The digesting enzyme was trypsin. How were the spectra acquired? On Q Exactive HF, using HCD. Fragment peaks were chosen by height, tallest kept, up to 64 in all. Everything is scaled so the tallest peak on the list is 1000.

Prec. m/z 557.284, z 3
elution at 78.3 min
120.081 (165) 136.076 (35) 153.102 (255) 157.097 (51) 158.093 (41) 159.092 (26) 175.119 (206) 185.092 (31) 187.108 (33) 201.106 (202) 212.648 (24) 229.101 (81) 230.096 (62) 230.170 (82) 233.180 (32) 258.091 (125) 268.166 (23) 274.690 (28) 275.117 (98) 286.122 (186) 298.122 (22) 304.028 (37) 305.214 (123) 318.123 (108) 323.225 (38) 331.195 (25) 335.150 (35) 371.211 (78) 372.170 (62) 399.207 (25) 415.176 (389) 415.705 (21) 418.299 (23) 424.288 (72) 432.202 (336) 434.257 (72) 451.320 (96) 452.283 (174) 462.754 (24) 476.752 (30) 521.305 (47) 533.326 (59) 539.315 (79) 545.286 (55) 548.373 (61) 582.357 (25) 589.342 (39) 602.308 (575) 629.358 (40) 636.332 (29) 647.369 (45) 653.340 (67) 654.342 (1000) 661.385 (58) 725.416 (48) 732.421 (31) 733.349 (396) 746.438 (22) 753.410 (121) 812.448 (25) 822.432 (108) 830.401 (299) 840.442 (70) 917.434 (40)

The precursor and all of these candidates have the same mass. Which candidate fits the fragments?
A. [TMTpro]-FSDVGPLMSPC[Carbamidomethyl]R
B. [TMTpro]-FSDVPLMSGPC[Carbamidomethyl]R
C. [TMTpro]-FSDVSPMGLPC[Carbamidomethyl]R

Result: C, [TMTpro]-FSDVSPMGLPC[Carbamidomethyl]R. How many b and y ions match? 8 for A, 8 for B and 14 for C.

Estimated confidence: 0.99
Peak identities:
b3	654.342
y5	602.308
y6	733.349
y3-17	415.176
y3	432.202
y7	830.401
y1	175.119
PM-28 internal	201.106
PMG internal	286.122
b1	452.283
imm. F	120.081
PC[Carbamidomethyl] internal	258.091
whole tag	305.214
b4	753.410
y2-17	318.123
b5-18	822.432
PM internal	229.101
b2	539.315
a1	424.288
b5	840.442
PC[Carbamidomethyl]-28 internal	230.096
y4	545.286
SP-28 internal	157.097
a4	725.416
b2-18	521.305
y1-17	158.093
y8	917.434
y2	335.150
VS internal	187.108
SP internal	185.092
b3-18	636.332
PMGL internal	399.207
a5	812.448
GLP internal	268.166
y7^2	415.705